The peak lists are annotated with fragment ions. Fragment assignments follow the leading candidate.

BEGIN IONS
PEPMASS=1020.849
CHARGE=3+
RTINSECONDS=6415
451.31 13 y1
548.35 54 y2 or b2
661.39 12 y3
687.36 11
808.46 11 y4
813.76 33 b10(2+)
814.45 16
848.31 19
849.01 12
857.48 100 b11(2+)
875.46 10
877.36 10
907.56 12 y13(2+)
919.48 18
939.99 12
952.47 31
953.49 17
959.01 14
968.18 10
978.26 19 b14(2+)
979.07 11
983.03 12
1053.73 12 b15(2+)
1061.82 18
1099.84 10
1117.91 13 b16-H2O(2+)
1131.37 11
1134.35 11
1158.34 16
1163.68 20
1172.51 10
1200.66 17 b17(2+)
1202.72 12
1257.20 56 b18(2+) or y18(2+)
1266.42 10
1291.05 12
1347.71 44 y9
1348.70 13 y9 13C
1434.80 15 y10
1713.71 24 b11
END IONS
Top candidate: (tmtpro)-DQELYFFHELSPGSC(triox)FFLPK(tmtpro)
Confidence: probable
Theoretical neutral mass: 3059.5236 Da
Share of listed intensity explained: 57%
From protein: Threonine--tRNA ligase 1, cytoplasmic (TARS1, P26639)
Residues: 329-348
Species: Homo sapiens
Observed mass: 3059.525 Da

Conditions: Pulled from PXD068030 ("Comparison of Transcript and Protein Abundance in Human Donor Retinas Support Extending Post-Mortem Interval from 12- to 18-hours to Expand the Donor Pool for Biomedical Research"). The sample under study is from Homo sapiens. Recorded for this sample: material: retina (macular punch inferior to fovea); mixed in multiplex: post-mortem interval 12 h and 18 h, 7 donors; fraction: high pH fraction 30% acetonitrile. The digesting enzyme was trypsin. Data were collected with CID fragmentation on Orbitrap Eclipse. Fragment tolerance: 0.5 m/z.